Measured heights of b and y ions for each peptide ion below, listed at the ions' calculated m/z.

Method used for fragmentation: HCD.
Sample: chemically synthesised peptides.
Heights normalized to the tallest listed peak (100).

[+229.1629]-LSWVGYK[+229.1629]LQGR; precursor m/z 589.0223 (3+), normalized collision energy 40
#1 (175.1190;73) (y1)
#2 (232.1404;29) (y2)
#3 (343.2543;81) (b1)
#4 (360.1990;24) (y3)
#5 (415.7741;7) (y5 2+)
#6 (430.2863;94) (b2)
#7 (473.2831;28) (y4)
#8 (497.3058;9) (y6 2+)
#9 (525.8165;32) (y7 2+)
#10 (575.3507;28) (y8 2+)
#11 (616.3656;100) (b3)
#12 (646.8920;78) (b7 2+)
#13 (668.3904;27) (y9 2+)
#14 (703.4340;27) (b8 2+)
#15 (711.9064;93) (y10 2+)
#16 (715.4340;36) (b4)
#17 (767.4633;13) (b9 2+)
#18 (772.4555;45) (b5)
#19 (795.9741;35) (b10 2+)
#20 (830.5410;11) (y5)
#21 (935.5188;20) (b6)
#22 (993.6043;19) (y6)
#23 (1050.6257;63) (y7)
#24 (1149.6942;28) (y8)
#25 (1335.7734;7) (y9)
#26 (1422.8055;12) (y10)

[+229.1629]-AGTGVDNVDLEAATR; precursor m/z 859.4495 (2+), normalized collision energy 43
#1 (175.1190;80) (y1)
#2 (276.1666;15) (y2)
#3 (301.2073;47) (b1)
#4 (347.2037;15) (y3)
#5 (358.2288;30) (b2)
#6 (418.2408;79) (y4)
#7 (459.2765;23) (b3)
#8 (516.2979;47) (b4)
#9 (547.2834;9) (y5)
#10 (615.3663;32) (b5)
#11 (660.3675;100) (y6)
#12 (730.3933;53) (b6)
#13 (775.3945;8) (y7)
#14 (844.4362;36) (b7)
#15 (874.4629;6) (y8)
#16 (943.5046;6) (b8)
#17 (988.5058;31) (y9)
#18 (1058.5316;33) (b9)
#19 (1103.5327;5) (y10)
#20 (1171.6156;3) (b10)
#21 (1202.6012;2) (y11)
#22 (1259.6227;5) (y12)
#23 (1300.6582;3) (b11)
#24 (1360.6703;2) (y13)
#25 (1417.6918;5) (y14)
#26 (1543.7802;2) (b14)

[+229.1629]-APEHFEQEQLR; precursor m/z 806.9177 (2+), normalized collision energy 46
#1 (175.1190;73) (y1)
#2 (288.2030;14) (y2)
#3 (301.2073;81) (b1)
#4 (398.2601;11) (b2)
#5 (406.2186;11) (b5 2+)
#6 (416.2616;30) (y3)
#7 (470.7399;15) (b6 2+)
#8 (527.3027;100) (b3)
#9 (534.7692;5) (b7 2+)
#10 (543.7700;2) (y8 2+)
#11 (545.3042;10) (y4)
#12 (599.2905;2) (b8 2+)
#13 (664.3616;37) (b4)
#14 (673.3628;26) (y5)
#15 (802.4053;18) (y6)
#16 (811.4300;6) (b5)
#17 (940.4726;5) (b6)
#18 (949.4738;26) (y7)
#19 (1068.5311;2) (b7)
#20 (1086.5327;15) (y8)
#21 (1197.5737;2) (b8)
#22 (1215.5753;3) (y9)
#23 (1312.6281;8) (y10)

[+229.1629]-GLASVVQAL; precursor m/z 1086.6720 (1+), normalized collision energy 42
#1 (132.1019;2) (y1)
#2 (287.1917;44) (b1)
#3 (400.2757;54) (b2)
#4 (471.3128;69) (b3)
#5 (558.3448;100) (b4)
#6 (657.4133;23) (b5)
#7 (756.4817;7) (b6)
#8 (884.5403;2) (b7)

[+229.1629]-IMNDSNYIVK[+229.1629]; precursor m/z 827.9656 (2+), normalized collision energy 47
#1 (343.2543;100) (b1)
#2 (376.2757;66) (y1)
#3 (474.2948;33) (b2)
#4 (475.3441;33) (y2)
#5 (588.3377;17) (b3)
#6 (588.4282;9) (y3)
#7 (703.3646;55) (b4)
#8 (751.4915;3) (y4)
#9 (790.3967;16) (b5)
#10 (904.4396;30) (b6)
#11 (952.5665;3) (y6)
#12 (1067.5029;6) (b7)

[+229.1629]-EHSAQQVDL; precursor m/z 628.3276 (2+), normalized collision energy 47
#1 (132.1019;10) (y1)
#2 (247.1288;13) (y2)
#3 (327.6741;35) (b4 2+)
#4 (359.2128;83) (b1)
#5 (391.7034;45) (b5 2+)
#6 (455.7326;4) (b6 2+)
#7 (496.2717;100) (b2)
#8 (583.3038;89) (b3)
#9 (654.3409;86) (b4)
#10 (782.3994;36) (b5)
#11 (910.4580;4) (b6)

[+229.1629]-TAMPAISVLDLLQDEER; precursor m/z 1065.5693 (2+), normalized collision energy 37
#1 (175.1190;25) (y1)
#2 (304.1616;22) (y2)
#3 (331.2179;42) (b1)
#4 (402.2550;100) (b2)
#5 (433.2041;40) (y3)
#6 (533.2955;86) (b3)
#7 (548.2311;5) (y4)
#8 (630.3483;5) (b4)
#9 (676.2897;4) (y5)
#10 (701.3854;24) (b5)
#11 (789.3737;5) (y6)
#12 (814.4694;17) (b6)
#13 (901.5015;11) (b7)
#14 (902.4578;54) (y7)
#15 (1000.5699;4) (b8)
#16 (1017.4847;7) (y8)
#17 (1113.6539;4) (b9)
#18 (1130.5688;6) (y9)
#19 (1228.6809;11) (b10)
#20 (1316.6692;12) (y11)
#21 (1341.7649;2) (b11)
#22 (1429.7533;4) (y12)
#23 (1500.7904;3) (y13)
#24 (1597.8431;20) (y14)
#25 (1728.8837;3) (y15)
#26 (1799.9208;1) (y16)

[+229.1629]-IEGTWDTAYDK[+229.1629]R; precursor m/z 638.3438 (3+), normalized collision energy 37
#1 (175.1190;22) (y1)
#2 (266.6920;100) (y2 2+)
#3 (324.2055;3) (y3 2+)
#4 (343.2543;22) (b1)
#5 (405.7372;3) (y4 2+)
#6 (441.2558;4) (y5 2+)
#7 (472.2969;17) (b2)
#8 (491.7796;69) (y6 2+)
#9 (529.3184;8) (b3)
#10 (532.3768;15) (y2)
#11 (549.2931;3) (y7 2+)
#12 (630.3660;31) (b4)
#13 (642.3327;2) (y8 2+)
#14 (647.4038;3) (y3)
#15 (721.3673;11) (y10 2+)
#16 (785.8886;13) (y11 2+)
#17 (810.4671;4) (y4)
#18 (816.4453;7) (b5)
#19 (881.5042;8) (y5)
#20 (931.4723;35) (b6)
#21 (982.5519;6) (y6)
#22 (1032.5199;5) (b7)
#23 (1097.5789;3) (y7)
#24 (1103.5570;4) (b8)
#25 (1266.6204;2) (b9)
#26 (1283.6582;2) (y8)
#27 (1381.6473;10) (b10)

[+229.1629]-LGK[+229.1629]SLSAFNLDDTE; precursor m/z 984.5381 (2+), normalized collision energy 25
#1 (249.1081;4) (y2)
#2 (343.2543;8) (b1)
#3 (400.2757;1) (b2)
#4 (479.1620;1) (y4)
#5 (558.3631;9) (b7 2+)
#6 (592.2460;3) (y5)
#7 (631.8973;14) (b8 2+)
#8 (688.9188;29) (b9 2+)
#9 (706.2890;4) (y6)
#10 (745.4608;36) (b10 2+)
#11 (757.5336;3) (b3)
#12 (802.9742;75) (b11 2+)
#13 (844.5657;2) (b4)
#14 (853.3574;2) (y7)
#15 (860.4877;100) (b12 2+)
#16 (911.0115;39) (b13 2+)
#17 (924.3945;1) (y8)
#18 (957.6497;5) (b5)
#19 (1011.4266;1) (y9)
#20 (1044.6818;3) (b6)
#21 (1115.7189;4) (b7)
#22 (1262.7872;3) (b8)
#23 (1376.8302;2) (b9)
#24 (1625.8220;2) (y13)

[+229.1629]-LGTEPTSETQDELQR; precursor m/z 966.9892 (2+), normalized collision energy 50
#1 (175.1190;100) (y1)
#2 (303.1775;15) (y2)
#3 (343.2543;62) (b1)
#4 (400.2757;69) (b2)
#5 (416.2616;24) (y3)
#6 (501.3234;47) (b3)
#7 (545.3042;35) (y4)
#8 (630.3660;69) (b4)
#9 (660.3311;4) (y5)
#10 (727.4188;6) (b5)
#11 (788.3897;1) (y6)
#12 (828.4664;6) (b6)
#13 (889.4374;3) (y7)
#14 (915.4985;3) (b7)
#15 (1044.5410;2) (b8)

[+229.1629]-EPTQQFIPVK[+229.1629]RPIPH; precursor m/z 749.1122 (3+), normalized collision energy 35
#1 (156.0768;8) (y1)
#2 (253.1295;36) (y2)
#3 (359.2128;100) (b1)
#4 (463.2664;3) (y4)
#5 (557.3132;13) (b3)
#6 (586.8769;47) (y8 2+)
#7 (619.3674;5) (y5)
#8 (643.4189;7) (y9 2+)
#9 (685.3718;25) (b4)
#10 (716.9531;8) (y10 2+)
#11 (780.9824;7) (y11 2+)
#12 (813.4304;41) (b5)
#13 (813.9846;4) (b10 2+)
#14 (845.0117;6) (y12 2+)
#15 (892.0352;3) (b11 2+)
#16 (944.0620;63) (y14 2+)
#17 (960.4988;32) (b6)
#18 (997.1036;9) (b13 2+)
#19 (1073.5829;14) (b7)
#20 (1075.6937;4) (y7)
#21 (1172.7466;66) (y8)
#22 (1285.8306;7) (y9)
#23 (1432.8990;4) (y10)

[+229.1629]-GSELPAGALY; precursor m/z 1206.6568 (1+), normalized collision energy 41
#1 (287.1917;10) (b1)
#2 (295.1652;1) (y2)
#3 (374.2237;27) (b2)
#4 (503.2663;100) (b3)
#5 (616.3503;24) (b4)
#6 (713.4031;6) (b5)
#7 (784.4402;5) (b6)
#8 (841.4617;6) (b7)

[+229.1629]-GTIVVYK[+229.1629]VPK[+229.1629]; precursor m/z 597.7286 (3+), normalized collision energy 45
#1 (287.1917;11) (b1)
#2 (376.2757;30) (y1)
#3 (388.2393;34) (b2)
#4 (465.3311;3) (y4 2+)
#5 (473.3285;100) (y2)
#6 (501.3234;43) (b3)
#7 (572.3969;20) (y3)
#8 (596.3969;10) (y6 2+)
#9 (600.3918;57) (b4)
#10 (610.3943;14) (b7 2+)
#11 (645.9311;5) (y7 2+)
#12 (699.4603;32) (b5)
#13 (862.5236;15) (b6)